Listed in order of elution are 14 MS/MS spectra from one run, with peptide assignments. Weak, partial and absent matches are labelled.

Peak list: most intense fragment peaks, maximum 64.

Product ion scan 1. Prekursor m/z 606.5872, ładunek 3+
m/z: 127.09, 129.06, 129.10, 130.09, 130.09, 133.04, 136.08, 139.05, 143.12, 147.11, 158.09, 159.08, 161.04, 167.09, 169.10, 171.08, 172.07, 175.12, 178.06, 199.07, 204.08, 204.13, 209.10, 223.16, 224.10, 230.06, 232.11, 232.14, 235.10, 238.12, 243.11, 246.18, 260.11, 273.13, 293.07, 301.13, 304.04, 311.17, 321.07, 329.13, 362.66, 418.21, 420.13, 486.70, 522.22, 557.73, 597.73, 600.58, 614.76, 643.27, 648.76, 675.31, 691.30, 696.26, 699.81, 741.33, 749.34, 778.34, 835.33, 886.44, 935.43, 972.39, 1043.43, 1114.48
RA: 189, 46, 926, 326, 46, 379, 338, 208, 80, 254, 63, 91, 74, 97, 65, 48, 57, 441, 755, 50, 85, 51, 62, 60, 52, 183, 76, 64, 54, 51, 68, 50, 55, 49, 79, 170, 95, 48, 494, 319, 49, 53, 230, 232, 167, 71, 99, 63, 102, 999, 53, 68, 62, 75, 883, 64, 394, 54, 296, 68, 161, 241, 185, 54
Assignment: C[Carbamidomethyl]C[Carbamidomethyl]VLGNAAHC[Carbamidomethyl]EQAD[Carbamidomethyl]R - 0.60; else C[Carbamidomethyl]C[Carbamidomethyl]VLGNAAHC[Carbamidomethyl]E[Carbamidomethyl]QADR - 0.15
Fragment ions (best match): 133.04 -> a1, 158.09 -> y1-NH3, 172.07 -> int. GN, 175.12 -> y1, 209.10 -> int. AH, 232.11 -> int. C[Carbamidomethyl]V-CO, 243.11 -> int. GNA, 260.11 -> int. C[Carbamidomethyl]V, 293.07 -> a2, 321.07 -> b2, 418.21 -> y3, 420.13 -> b3, 486.70 -> y7(2+), 522.22 -> y8(2+), 557.73 -> y9(2+), 600.58 -> precursor-H2O(3+), 614.76 -> y10(2+), 643.27 -> y11(2+), 675.31 -> y5, 691.30 -> y12-NH3(2+), 699.81 -> y12(2+), 749.34 -> y13(2+), 835.33 -> y6, 972.39 -> y7, 1043.43 -> y8, 1114.48 -> y9

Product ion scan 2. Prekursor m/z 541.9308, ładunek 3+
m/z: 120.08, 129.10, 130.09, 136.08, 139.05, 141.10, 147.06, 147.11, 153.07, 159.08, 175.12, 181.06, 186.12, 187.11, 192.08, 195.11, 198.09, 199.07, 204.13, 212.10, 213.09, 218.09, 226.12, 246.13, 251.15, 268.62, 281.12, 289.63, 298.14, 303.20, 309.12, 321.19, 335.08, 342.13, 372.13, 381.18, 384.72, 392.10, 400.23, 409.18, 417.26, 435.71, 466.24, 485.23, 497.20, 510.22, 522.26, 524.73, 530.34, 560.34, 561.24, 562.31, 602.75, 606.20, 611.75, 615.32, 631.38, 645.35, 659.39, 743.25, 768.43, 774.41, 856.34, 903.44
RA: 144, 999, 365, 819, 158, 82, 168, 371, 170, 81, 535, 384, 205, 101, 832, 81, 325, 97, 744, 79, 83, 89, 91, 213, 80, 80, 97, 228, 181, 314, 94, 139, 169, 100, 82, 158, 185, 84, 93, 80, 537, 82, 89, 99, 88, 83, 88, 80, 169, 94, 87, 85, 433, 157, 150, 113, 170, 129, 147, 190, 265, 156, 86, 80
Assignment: [Carbamyl]-MC[Carbamidomethyl]GVDHIHAGTVVGK - 0.85
Error: +3.0 ppm | Taxon: Phaeodactylum tricornutum | Order not fixed by the main ion series: M1-C2, V4-D5
Fragment ions: 129.10 -> y1-H2O, 130.09 -> y1-NH3, 147.06 -> a1, 147.11 -> y1, 186.12 -> y2-H2O, 187.11 -> y2-NH3, 204.13 -> y2, 303.20 -> y3, 335.08 -> b2, 372.13 -> b6(2+), 384.72 -> y8(2+), 392.10 -> b3, 409.18 -> int. GVDH, 497.20 -> b8(2+), 560.34 -> y6, 561.24 -> b10(2+), 602.75 -> b11-H2O(2+), 606.20 -> b5, 611.75 -> b11(2+), 631.38 -> y7, 645.35 -> y13(2+), 743.25 -> b6, 768.43 -> y8, 856.34 -> b7

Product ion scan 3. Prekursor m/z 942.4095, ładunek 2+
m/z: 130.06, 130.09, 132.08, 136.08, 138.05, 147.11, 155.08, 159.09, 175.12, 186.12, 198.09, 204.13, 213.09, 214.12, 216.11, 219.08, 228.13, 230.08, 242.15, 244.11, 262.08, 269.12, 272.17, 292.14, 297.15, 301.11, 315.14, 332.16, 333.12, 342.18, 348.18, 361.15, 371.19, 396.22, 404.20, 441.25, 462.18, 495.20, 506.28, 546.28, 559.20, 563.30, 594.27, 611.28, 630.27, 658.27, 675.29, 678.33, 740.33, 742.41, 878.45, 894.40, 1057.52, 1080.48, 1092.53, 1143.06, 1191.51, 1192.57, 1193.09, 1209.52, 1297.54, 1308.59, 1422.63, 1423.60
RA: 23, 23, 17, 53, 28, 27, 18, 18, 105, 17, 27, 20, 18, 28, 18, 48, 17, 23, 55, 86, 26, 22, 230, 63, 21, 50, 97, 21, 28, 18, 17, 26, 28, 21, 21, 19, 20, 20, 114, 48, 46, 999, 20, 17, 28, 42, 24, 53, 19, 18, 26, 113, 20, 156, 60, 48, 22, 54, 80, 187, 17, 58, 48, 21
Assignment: GWAM[Oxidation]NVEWTDDPH[Carbamidomethyl]PR - 0.70
Fragment ions: 159.09 -> immonium W, 175.12 -> y1, 186.12 -> int. NV-CO, 213.09 -> int. DP, 214.12 -> int. NV, 216.11 -> a2, 219.08 -> int. AM[Oxidation], 244.11 -> b2, 262.08 -> int. M[Oxidation]N, 272.17 -> y2, 292.14 -> int. PH[Carbamidomethyl], 315.14 -> b3, 333.12 -> int. AM[Oxidation]N, 361.15 -> int. M[Oxidation]NV, 462.18 -> b4, 546.28 -> y4-NH3, 559.20 -> b5-NH3, 563.30 -> y4, 658.27 -> b6-NH3, 675.29 -> b6, 678.33 -> y5, 740.33 -> b7-CH4SO, 894.40 -> y7, 1080.48 -> y8, 1191.51 -> y9-H2O, 1209.52 -> y9, 1308.59 -> y10, 1422.63 -> y11

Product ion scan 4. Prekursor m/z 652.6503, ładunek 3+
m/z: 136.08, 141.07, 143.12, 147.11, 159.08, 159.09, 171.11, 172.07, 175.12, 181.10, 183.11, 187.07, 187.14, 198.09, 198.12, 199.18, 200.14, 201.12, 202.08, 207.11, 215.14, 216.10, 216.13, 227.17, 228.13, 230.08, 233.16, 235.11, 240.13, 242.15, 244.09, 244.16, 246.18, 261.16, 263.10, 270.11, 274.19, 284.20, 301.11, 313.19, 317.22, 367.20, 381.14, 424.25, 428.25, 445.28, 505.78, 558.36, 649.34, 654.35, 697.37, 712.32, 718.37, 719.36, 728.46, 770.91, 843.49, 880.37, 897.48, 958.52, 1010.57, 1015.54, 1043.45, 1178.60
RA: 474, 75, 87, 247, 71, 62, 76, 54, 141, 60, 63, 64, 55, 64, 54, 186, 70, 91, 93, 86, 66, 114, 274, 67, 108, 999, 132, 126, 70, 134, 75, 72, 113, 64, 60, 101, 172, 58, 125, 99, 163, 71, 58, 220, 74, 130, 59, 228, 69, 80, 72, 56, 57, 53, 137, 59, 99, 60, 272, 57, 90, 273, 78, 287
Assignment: [Carbamidomethyl]-GDADFSKYGDDGILQAVK - 0.65; else GD[Carbamidomethyl]ADFSKYGDDGILQAVK - 0.10
Fragment ions (best match): 136.08 -> immonium Y, 143.12 -> int. GI-CO, 147.11 -> y1, 159.08 -> int. DA-CO, 171.11 -> int. GI, 187.07 -> int. DA, 198.12 -> int. SK-H2O, 199.18 -> int. IL-CO, 202.08 -> a2, 207.11 -> int. FS-CO, 216.13 -> int. SK, 227.17 -> int. IL, 230.08 -> b2, 235.11 -> int. FS, 242.15 -> int. LQ, 246.18 -> y2, 263.10 -> int. DF, 284.20 -> int. GIL, 301.11 -> b3, 313.19 -> int. LQA, 317.22 -> y3, 428.25 -> y4-NH3, 445.28 -> y4, 558.36 -> y5, 697.37 -> y13(2+), 728.46 -> y7, 770.91 -> y14(2+), 843.49 -> y8, 958.52 -> y9, 1015.54 -> y10, 1178.60 -> y11

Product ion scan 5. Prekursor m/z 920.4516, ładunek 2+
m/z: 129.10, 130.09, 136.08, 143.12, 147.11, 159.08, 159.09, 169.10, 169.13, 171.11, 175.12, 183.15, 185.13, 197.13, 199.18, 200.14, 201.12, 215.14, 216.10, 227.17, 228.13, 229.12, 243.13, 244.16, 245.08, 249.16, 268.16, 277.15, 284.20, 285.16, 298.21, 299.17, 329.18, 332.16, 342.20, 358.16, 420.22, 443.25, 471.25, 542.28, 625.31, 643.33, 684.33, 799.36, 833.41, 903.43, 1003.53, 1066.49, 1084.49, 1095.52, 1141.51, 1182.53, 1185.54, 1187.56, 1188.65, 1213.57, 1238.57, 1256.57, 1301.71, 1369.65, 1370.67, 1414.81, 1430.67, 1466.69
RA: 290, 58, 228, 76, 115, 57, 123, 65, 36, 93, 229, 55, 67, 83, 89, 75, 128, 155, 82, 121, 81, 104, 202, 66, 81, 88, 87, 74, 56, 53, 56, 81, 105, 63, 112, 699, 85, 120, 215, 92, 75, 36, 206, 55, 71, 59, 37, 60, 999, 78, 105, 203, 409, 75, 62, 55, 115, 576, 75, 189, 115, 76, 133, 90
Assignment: unidentified

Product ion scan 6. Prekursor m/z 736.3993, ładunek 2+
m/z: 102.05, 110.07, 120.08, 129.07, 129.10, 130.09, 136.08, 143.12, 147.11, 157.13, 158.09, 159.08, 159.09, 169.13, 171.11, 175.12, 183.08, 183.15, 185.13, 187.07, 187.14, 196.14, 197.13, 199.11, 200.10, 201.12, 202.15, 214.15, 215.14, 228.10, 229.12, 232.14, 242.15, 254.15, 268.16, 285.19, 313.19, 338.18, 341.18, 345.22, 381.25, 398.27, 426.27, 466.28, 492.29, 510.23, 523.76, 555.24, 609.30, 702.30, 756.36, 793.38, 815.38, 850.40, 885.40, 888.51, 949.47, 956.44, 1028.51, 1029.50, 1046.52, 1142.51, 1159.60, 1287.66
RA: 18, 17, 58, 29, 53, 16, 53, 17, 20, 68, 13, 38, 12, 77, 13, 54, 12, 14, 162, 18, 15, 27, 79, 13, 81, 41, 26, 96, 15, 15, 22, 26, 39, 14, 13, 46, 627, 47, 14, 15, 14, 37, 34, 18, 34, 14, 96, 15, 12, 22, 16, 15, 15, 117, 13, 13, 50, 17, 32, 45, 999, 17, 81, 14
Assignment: IAQIPVGD[Carbamidomethyl]EFLGR - 0.35; else IAQIPVGDE[Carbamidomethyl]FLGR - 0.35
Fragment ions (best match): 102.05 -> immonium E, 120.08 -> immonium F, 143.12 -> int. LG-CO, 157.13 -> a2, 158.09 -> y1-NH3, 169.13 -> int. PV-CO, 171.11 -> int. LG, 175.12 -> y1, 185.13 -> b2, 197.13 -> int. PV, 200.10 -> int. AQ, 214.15 -> int. QI-CO, 232.14 -> y2, 242.15 -> int. QI, 254.15 -> int. PVG, 285.19 -> a3, 313.19 -> b3, 345.22 -> y3, 398.27 -> a4, 426.27 -> b4, 492.29 -> y4, 523.76 -> y9(2+), 555.24 -> int. PVGD[Carbamidomethyl]E, 702.30 -> int. PVGD[Carbamidomethyl]EF, 793.38 -> y6, 850.40 -> y7, 949.47 -> y8, 1028.51 -> y9-H2O, 1029.50 -> y9-NH3, 1046.52 -> y9, 1159.60 -> y10, 1287.66 -> y11

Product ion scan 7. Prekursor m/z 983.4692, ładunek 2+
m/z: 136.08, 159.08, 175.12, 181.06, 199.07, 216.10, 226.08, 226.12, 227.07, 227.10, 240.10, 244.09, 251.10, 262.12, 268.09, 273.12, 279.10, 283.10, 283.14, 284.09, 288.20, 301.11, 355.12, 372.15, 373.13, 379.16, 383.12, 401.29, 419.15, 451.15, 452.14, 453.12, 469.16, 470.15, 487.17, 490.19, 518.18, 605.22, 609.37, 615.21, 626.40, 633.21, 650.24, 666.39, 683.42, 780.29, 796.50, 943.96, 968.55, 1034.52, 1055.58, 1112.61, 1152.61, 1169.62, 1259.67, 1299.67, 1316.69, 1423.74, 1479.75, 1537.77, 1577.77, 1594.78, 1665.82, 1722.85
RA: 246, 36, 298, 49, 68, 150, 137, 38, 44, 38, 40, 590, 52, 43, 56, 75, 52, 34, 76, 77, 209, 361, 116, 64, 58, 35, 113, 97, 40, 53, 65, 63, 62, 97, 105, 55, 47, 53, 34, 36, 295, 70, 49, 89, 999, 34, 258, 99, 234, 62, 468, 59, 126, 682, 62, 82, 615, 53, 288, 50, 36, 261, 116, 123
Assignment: NEGADYFNSD[Carbamidomethyl]IGPQILR - 0.90
Error: +0.5 ppm | Taxon: Phaeodactylum tricornutum | Order not fixed by the main ion series: N1-E2, P13-Q14
Fragment ions: 136.08 -> immonium Y, 175.12 -> y1, 216.10 -> a2, 226.08 -> b2-H2O, 226.12 -> int. PQ, 227.07 -> b2-NH3, 244.09 -> b2, 251.10 -> int. DY-CO, 262.12 -> int. FN, 273.12 -> a3, 279.10 -> int. DY, 283.10 -> b3-H2O, 283.14 -> int. GPQ, 284.09 -> b3-NH3, 288.20 -> y2, 301.11 -> b3, 355.12 -> b4-NH3, 372.15 -> b4, 373.13 -> int. EGAD, 401.29 -> y3, 469.16 -> b5-H2O, 470.15 -> b5-NH3, 487.17 -> b5, 609.37 -> y5-NH3, 626.40 -> y5, 633.21 -> b6-NH3, 650.24 -> b6, 666.39 -> y6-NH3, 683.42 -> y6, 780.29 -> b7-NH3, 796.50 -> y7, 968.55 -> y8, 1055.58 -> y9, 1152.61 -> y10-NH3, 1169.62 -> y10, 1299.67 -> y11-NH3, 1316.69 -> y11, 1479.75 -> y12, 1594.78 -> y13, 1665.82 -> y14, 1722.85 -> y15

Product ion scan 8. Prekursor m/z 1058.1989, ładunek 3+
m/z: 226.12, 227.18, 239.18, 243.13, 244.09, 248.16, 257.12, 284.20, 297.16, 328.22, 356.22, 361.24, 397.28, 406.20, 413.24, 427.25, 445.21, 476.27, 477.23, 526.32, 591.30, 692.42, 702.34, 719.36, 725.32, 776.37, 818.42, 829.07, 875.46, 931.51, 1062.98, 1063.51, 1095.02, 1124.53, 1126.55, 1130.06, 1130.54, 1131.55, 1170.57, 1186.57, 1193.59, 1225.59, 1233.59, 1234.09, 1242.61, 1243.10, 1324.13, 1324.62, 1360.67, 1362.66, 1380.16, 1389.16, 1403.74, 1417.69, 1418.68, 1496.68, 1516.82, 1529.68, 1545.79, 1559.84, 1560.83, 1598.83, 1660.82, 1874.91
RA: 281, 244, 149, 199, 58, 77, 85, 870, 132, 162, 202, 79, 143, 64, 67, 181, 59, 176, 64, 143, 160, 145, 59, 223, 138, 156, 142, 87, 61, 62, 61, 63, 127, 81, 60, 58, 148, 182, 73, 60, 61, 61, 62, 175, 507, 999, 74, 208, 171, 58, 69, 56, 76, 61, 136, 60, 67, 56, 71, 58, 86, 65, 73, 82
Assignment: AVLLEYPQAGQQDVDKGGWE[Carbamidomethyl]LVQDDLTK - 0.65
Fragment ions: 248.16 -> y2, 257.12 -> int. QAG, 284.20 -> b3, 297.16 -> int. PQA, 356.22 -> int. LLE, 361.24 -> y3, 397.28 -> b4, 406.20 -> int. LEY, 476.27 -> y4, 526.32 -> b5, 591.30 -> y5, 719.36 -> y6, 818.42 -> y7, 931.51 -> y8, 1233.59 -> y22-H2O(2+), 1234.09 -> y22-NH3(2+), 1242.61 -> y22(2+), 1243.10 -> y22(2+) isotope, 1324.13 -> y23(2+), 1324.62 -> y23(2+) isotope, 1360.67 -> y11, 1417.69 -> y12, 1545.79 -> y13, 1660.82 -> y14, 1874.91 -> y16

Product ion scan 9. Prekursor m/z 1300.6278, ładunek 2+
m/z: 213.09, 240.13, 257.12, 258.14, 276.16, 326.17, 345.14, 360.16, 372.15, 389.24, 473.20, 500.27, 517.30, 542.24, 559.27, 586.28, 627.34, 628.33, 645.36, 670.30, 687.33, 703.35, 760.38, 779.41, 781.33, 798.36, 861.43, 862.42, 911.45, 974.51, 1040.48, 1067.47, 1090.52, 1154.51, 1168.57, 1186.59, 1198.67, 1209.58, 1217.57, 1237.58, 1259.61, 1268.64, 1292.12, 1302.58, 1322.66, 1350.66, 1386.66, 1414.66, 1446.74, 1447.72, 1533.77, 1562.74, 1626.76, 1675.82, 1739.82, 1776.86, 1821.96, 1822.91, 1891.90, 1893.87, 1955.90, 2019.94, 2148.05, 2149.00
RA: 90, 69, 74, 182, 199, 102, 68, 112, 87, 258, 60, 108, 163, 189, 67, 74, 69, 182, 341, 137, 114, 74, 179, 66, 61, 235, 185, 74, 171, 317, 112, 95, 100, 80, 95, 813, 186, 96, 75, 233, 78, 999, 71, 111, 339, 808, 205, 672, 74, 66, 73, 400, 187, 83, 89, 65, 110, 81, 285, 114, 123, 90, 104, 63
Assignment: [Carbamidomethyl]-M[Oxidation]RLTQGC[Carbamidomethyl]FSFLPDLTDQQIEK - 0.65
Fragment ions: 213.09 -> int. PD, 257.12 -> int. QQ, 258.14 -> y2-H2O, 276.16 -> y2, 326.17 -> int. LPD, 345.14 -> int. TDQ, 372.15 -> int. DQQ, 389.24 -> y3, 473.20 -> int. TDQQ, 500.27 -> y4-NH3, 517.30 -> y4, 542.24 -> int. PDLTD, 627.34 -> y5-H2O, 628.33 -> y5-NH3, 645.36 -> y5, 670.30 -> int. PDLTDQ, 703.35 -> b5, 760.38 -> b6, 861.43 -> y7, 974.51 -> y8, 1067.47 -> b8, 1154.51 -> b9, 1168.57 -> y10-H2O, 1186.59 -> y10, 1237.58 -> b10-CH4SO, 1292.12 -> precursor-NH3(2+), 1350.66 -> b11-CH4SO, 1386.66 -> a11, 1414.66 -> b11, 1446.74 -> y12, 1533.77 -> y13, 1562.74 -> b13-CH4SO, 1626.76 -> b13, 1675.82 -> b14-CH4SO, 1739.82 -> b14, 1776.86 -> b15-CH4SO, 1891.90 -> b16-CH4SO, 1955.90 -> b16, 2019.94 -> b17-CH4SO

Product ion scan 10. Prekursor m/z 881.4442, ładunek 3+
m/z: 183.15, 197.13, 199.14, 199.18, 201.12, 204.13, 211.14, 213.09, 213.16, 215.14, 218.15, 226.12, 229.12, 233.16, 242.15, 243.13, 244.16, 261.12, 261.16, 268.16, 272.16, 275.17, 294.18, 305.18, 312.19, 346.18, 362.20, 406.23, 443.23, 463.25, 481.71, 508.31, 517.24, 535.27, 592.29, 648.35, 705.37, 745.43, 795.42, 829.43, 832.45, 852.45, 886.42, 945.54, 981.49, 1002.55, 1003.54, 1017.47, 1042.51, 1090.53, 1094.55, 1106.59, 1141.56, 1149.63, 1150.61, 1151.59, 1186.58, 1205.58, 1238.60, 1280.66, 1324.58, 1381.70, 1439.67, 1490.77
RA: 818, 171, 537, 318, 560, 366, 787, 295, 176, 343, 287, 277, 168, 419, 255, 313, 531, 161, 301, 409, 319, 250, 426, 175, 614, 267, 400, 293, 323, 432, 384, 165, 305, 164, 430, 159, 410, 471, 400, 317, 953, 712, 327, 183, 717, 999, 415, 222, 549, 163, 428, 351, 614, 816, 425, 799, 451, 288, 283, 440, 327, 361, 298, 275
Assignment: unidentified

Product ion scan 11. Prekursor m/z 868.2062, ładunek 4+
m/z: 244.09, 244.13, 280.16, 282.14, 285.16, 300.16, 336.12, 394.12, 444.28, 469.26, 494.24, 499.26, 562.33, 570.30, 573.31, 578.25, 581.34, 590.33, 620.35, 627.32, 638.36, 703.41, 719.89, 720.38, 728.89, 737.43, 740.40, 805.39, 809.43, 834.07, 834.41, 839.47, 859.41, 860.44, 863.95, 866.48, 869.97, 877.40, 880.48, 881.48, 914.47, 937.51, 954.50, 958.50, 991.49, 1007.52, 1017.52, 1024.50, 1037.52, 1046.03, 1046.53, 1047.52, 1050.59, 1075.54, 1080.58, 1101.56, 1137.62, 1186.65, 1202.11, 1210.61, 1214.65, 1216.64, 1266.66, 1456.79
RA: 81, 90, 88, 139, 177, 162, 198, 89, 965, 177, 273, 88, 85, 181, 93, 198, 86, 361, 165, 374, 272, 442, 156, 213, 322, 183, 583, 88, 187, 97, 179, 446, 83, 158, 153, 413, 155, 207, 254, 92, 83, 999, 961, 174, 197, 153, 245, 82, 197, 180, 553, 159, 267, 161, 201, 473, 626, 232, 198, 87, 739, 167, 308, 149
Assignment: RDNIAGLVDFLKNPTTYDGLESIAEVH[Carbamidomethyl]PSIK - 0.75
Fragment ions: 282.14 -> int. PTT-H2O, 300.16 -> int. PTT, 336.12 -> int. YDG, 444.28 -> y4, 469.26 -> y8(2+), 494.24 -> int. AEVH[Carbamidomethyl], 499.26 -> b4, 570.30 -> b5, 620.35 -> y5-H2O, 627.32 -> b6, 638.36 -> y5, 719.89 -> b13-H2O(2+), 720.38 -> b13-NH3(2+), 728.89 -> b13(2+), 737.43 -> y6, 740.40 -> b7, 839.47 -> b8, 863.95 -> precursor-NH3(4+), 866.48 -> y7, 869.97 -> b16-NH3(2+), 937.51 -> y8, 954.50 -> b9, 1017.52 -> b18(2+), 1037.52 -> b19-NH3(2+), 1046.03 -> b19(2+), 1050.59 -> y9, 1101.56 -> b10, 1137.62 -> y10, 1186.65 -> a11, 1210.61 -> b22(2+), 1214.65 -> b11, 1266.66 -> y11, 1456.79 -> b13

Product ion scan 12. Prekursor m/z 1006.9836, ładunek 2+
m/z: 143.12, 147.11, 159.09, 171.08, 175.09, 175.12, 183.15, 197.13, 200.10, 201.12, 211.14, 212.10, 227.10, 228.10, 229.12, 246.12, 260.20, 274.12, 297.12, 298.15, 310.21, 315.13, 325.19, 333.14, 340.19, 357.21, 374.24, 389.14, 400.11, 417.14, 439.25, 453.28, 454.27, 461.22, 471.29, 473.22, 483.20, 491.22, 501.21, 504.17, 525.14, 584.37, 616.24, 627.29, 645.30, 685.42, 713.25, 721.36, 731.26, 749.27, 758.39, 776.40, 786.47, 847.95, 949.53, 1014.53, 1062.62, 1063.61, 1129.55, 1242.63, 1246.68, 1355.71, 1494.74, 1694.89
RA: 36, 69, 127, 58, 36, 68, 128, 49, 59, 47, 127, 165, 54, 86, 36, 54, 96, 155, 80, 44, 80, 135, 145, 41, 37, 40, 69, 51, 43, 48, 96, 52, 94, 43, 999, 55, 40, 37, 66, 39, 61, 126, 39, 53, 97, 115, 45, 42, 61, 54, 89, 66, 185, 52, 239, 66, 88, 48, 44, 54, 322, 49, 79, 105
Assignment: SGTSWDDW[Oxidation]LYTTLPNLK - 0.90
Error: -0.0 ppm | Taxon: Phaeodactylum tricornutum | Order not fixed by the main ion series: S1-S4
Fragment ions: 147.11 -> y1, 159.09 -> immonium W, 183.15 -> int. LP-CO, 211.14 -> int. LP, 212.10 -> int. PN, 228.10 -> b3-H2O, 246.12 -> int. SW-CO, 260.20 -> y2, 274.12 -> int. SW, 315.13 -> b4-H2O, 325.19 -> int. LPN, 333.14 -> b4, 357.21 -> y3-NH3, 374.24 -> y3, 389.14 -> int. SWD, 417.14 -> int. WDD, 453.28 -> y4-H2O, 454.27 -> y4-NH3, 471.29 -> y4, 501.21 -> b5-H2O, 504.17 -> int. SWDD, 584.37 -> y5, 616.24 -> b6-H2O, 685.42 -> y6, 731.26 -> b7-H2O, 749.27 -> b7, 786.47 -> y7, 949.53 -> y8, 1062.62 -> y9, 1246.68 -> y10-H2O, 1494.74 -> y12

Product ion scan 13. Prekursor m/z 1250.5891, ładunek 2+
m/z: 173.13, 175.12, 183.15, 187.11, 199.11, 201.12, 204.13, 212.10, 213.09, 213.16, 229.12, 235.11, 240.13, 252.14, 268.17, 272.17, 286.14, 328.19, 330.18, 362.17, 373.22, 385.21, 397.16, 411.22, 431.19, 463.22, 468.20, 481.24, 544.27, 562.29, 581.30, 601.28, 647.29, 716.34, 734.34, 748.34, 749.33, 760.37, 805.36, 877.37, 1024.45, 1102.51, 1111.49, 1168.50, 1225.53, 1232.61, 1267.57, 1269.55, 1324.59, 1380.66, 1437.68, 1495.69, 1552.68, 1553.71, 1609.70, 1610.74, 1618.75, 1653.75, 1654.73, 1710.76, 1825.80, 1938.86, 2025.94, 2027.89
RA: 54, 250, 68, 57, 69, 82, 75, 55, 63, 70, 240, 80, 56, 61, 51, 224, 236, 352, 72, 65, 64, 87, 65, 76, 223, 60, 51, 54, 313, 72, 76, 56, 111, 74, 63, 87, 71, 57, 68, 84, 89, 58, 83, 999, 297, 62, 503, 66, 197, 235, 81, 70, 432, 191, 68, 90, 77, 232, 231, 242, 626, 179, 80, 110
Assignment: IDVFSID[Carbamidomethyl]TGDIVGSFETC[Carbamidomethyl]NTPR - 0.70
Fragment ions: 175.12 -> y1, 199.11 -> int. TP, 201.12 -> a2, 213.16 -> int. IV, 229.12 -> b2, 235.11 -> int. FS, 272.17 -> y2, 286.14 -> int. ID[Carbamidomethyl], 328.19 -> b3, 362.17 -> int. DVF, 373.22 -> y3, 385.21 -> int. GDIV, 544.27 -> b5-H2O, 562.29 -> b5, 647.29 -> y5, 748.34 -> y6, 877.37 -> y7, 1024.45 -> y8, 1102.51 -> b10-H2O, 1111.49 -> y9, 1168.50 -> y10, 1267.57 -> y11, 1380.66 -> y12, 1495.69 -> y13, 1552.68 -> y14, 1653.75 -> y15, 1825.80 -> y16, 1938.86 -> y17, 2025.94 -> y18

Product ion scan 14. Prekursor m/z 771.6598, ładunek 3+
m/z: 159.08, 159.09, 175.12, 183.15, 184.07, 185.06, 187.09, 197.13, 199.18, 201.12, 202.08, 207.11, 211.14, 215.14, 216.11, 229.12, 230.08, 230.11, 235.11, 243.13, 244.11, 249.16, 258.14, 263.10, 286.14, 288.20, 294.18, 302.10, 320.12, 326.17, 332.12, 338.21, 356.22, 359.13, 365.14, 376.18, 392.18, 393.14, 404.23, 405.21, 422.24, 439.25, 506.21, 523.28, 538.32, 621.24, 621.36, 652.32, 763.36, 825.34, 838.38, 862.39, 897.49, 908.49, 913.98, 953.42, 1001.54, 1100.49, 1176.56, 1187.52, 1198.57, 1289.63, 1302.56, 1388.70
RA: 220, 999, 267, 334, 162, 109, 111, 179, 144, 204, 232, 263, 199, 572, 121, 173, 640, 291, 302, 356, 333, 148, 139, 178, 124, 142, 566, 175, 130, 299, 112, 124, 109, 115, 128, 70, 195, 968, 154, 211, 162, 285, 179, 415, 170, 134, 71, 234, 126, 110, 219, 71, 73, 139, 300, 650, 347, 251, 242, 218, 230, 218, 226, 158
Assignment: NDYIDFGWDSFDE[Carbamidomethyl]ETQFK - 0.55; else NDYIDFGWDSFD[Carbamidomethyl]EETQFK - 0.15
Fragment ions (best match): 159.09 -> immonium W, 201.12 -> int. ID-CO, 202.08 -> a2, 207.11 -> int. SF-CO, 216.11 -> int. GW-CO, 229.12 -> int. ID, 230.08 -> b2, 230.11 -> int. TQ, 235.11 -> int. SF, 244.11 -> int. GW, 263.10 -> int. DF, 294.18 -> y2, 302.10 -> int. DE[Carbamidomethyl], 320.12 -> int. DFG, 359.13 -> int. GWD, 365.14 -> a3, 376.18 -> int. IDF, 392.18 -> int. DYI, 393.14 -> b3, 404.23 -> y3-H2O, 405.21 -> y3-NH3, 422.24 -> y3, 523.28 -> y4, 621.24 -> b5, 652.32 -> y5, 825.34 -> b7, 838.38 -> y6, 953.42 -> y7, 1100.49 -> y8, 1187.52 -> y9, 1302.56 -> y10

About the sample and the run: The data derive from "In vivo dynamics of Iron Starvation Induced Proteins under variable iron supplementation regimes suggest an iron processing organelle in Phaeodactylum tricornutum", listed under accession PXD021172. The sample was prepared from Phaeodactylum tricornutum. Proteolysis was carried out with trypsin. MS/MS acquired on Q Exactive Plus.